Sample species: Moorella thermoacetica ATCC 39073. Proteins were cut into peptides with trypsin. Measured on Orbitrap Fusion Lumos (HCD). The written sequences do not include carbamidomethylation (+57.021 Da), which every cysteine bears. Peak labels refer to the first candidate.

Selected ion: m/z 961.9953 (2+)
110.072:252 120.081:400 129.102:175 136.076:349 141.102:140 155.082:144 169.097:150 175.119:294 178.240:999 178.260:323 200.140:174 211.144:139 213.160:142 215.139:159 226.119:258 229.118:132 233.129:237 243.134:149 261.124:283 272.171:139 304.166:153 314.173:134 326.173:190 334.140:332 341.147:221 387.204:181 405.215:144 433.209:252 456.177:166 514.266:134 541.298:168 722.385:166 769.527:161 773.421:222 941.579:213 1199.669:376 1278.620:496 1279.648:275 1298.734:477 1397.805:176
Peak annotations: y7 at 773.421, y11 at 1278.620, b3 +EGF at 334.140, b4 +V at 433.209, y1-H2O at 129.102, y2-H2O at 200.140, b5-H2O at 514.266, a4 at 405.215, int GFV at 304.166, int PDL at 326.173, F immonium at 120.081, Y immonium at 136.076
Proposed sequence: EGFVVLPYMNPDLMVAK
Match confidence: 0.90
Alternatives: -
Molecular formula: C89H139N19O24S2; Calculated mass: 1921.9682 Da; Error: +4.1 ppm; Share of listed intensity explained: 31%; Bond coverage: 4 of 16